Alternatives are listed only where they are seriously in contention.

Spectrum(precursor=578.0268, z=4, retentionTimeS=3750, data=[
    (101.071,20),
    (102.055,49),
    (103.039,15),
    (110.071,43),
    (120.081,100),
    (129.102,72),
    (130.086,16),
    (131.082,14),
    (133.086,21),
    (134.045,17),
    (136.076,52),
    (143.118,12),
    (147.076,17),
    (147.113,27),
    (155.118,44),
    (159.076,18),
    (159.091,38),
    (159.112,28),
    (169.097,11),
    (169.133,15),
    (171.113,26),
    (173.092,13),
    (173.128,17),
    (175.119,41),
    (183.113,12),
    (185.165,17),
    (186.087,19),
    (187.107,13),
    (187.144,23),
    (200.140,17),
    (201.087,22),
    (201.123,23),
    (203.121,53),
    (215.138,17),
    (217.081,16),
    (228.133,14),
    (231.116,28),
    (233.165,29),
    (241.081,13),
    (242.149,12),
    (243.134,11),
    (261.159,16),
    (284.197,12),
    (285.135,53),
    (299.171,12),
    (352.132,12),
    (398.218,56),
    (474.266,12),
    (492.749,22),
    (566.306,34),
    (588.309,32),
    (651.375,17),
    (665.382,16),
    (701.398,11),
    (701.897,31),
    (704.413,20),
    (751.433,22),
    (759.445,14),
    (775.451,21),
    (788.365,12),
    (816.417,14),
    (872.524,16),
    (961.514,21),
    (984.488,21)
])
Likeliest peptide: FHIPAVESAEEDPVDKFHQN, 85%
PTMs: none
Chemical formula: C103H149N27O34
Cleavages seen: 6 of 19
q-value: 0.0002
Protein match: FACT complex subunit Ssrp1 (Ssrp, Q05344)
Organism: Drosophila melanogaster
Observed mass: 2308.078 Da
Peptide ends: one end was not made by the enzyme
Order not shown by the fragments: F1-H2, P4-A5, E7-D12, P13-V14, D15-N20
Peak annotations: {"immonium Q": 101.071, "immonium E": 102.055, "immonium H": 110.071, "immonium F": 120.081, "b2": 285.135, "b3": 398.218, "y8++": 492.749, "b5": 566.306, "b6": 665.382, "y6": 788.365, "y8": 984.488}

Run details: The sample was taken from Drosophila melanogaster. Protease used: trypsin. Spectra were recorded on Q Exactive using HCD fragmentation.